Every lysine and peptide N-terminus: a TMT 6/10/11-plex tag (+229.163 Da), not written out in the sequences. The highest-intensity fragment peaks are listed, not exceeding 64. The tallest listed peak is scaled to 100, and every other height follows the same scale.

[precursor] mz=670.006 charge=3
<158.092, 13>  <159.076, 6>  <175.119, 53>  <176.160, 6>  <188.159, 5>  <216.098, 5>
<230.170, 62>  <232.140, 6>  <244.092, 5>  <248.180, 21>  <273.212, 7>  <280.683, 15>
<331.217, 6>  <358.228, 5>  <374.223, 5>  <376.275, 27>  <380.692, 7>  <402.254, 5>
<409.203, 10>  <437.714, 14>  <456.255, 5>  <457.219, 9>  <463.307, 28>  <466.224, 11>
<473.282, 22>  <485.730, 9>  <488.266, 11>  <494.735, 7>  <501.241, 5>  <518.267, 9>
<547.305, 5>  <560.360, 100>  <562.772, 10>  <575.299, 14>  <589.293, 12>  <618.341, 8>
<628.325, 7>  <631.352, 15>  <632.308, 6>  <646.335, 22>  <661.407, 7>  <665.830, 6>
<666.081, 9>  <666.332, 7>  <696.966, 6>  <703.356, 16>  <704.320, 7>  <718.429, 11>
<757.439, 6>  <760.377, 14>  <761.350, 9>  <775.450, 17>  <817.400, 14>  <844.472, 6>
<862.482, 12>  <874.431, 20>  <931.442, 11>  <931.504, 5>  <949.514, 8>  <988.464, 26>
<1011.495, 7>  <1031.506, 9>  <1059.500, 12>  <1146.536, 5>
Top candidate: GSNSAGGGGGGASSGGTPSK
Confidence: confident, 99%
Molecular formula: C74[13C]8H136N24[15N]2O32
Monoisotopic mass: 2007.0023 Da
Backbone bonds with an ion: 17 of 19
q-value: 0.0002
Protein: Stac-like, isoform X (Stacl, A0A6M3QAK8)
Taxon: Drosophila melanogaster
Precursor neutral mass: 2006.996 Da
Order not shown by the fragments: G1-S2
What each peak is: 376.275 [y1], 463.307 [y2], 560.360 [y3], 280.683 [y3++], 661.407 [y4], 718.429 [y5], 775.450 [y6], 862.482 [y7], 949.514 [y8], 374.223 [b2], 488.266 [b3], 575.299 [b4], 646.335 [b5], 703.356 [b6], 760.377 [b7], 817.400 [b8], 931.442 [b10], 988.464 [b11], 1059.500 [b12], 1146.536 [b13], 757.439 [y6-H2O], 844.472 [y7-H2O], 931.504 [y8-H2O], 628.325 [b5-H2O], 547.305 [a4], 618.341 [a5], 1031.506 [a12], 159.076 [internal-SA], 216.098 [internal-SAG], 230.170 [whole tag]

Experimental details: Source species: Drosophila melanogaster. Sample conditions: run type: fraction series; strain: w1118; material: thorax (skeletal muscle), male; mixed conditions: age 1 week and 8 weeks; fraction: 10. The peptides come from proteins digested with trypsin. Data were collected with HCD fragmentation on Orbitrap Fusion.